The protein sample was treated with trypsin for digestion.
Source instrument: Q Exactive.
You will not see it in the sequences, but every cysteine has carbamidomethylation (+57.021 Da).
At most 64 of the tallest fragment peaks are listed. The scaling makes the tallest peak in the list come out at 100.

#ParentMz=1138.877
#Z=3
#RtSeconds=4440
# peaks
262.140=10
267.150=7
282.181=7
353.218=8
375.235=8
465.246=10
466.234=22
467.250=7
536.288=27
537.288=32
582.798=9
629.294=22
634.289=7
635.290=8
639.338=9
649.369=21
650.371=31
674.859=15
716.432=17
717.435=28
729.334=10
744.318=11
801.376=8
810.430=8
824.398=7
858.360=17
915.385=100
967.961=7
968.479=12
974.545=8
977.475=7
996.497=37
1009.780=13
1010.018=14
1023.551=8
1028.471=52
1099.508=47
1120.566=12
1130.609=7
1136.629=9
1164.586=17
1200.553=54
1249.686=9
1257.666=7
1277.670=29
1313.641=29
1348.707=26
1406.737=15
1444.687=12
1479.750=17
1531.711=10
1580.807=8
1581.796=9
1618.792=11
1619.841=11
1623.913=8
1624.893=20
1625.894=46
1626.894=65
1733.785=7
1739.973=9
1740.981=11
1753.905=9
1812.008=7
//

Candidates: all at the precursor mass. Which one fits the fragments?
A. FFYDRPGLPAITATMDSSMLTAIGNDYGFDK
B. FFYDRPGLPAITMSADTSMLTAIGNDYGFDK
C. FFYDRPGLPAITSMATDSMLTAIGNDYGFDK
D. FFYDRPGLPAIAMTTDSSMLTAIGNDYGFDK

Chosen: D (FFYDRPGLPAIAMTTDSSMLTAIGNDYGFDK).

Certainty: secure, 99%
Annotation:
- 262.14: y2
- 267.15: a2
- 282.18: internal LPA
- 353.22: internal PAIA
- 466.23: y4
- 582.80: b10++
- 629.29: y5
- 639.34: b11++
- 674.86: b12++
- 729.33: b5
- 744.32: y6
- 858.36: y7
- 915.39: y8
- 996.50: b8
- 1028.47: y9
- 1099.51: y10
- 1164.59: b10
- 1200.55: y11
- 1249.69: a11
- 1277.67: b11
- 1313.64: y12
- 1348.71: b12
- 1444.69: y13
- 1479.75: b13
- 1531.71: y14
- 1580.81: b14
- 1581.80: b14 M+1
- 1733.79: y16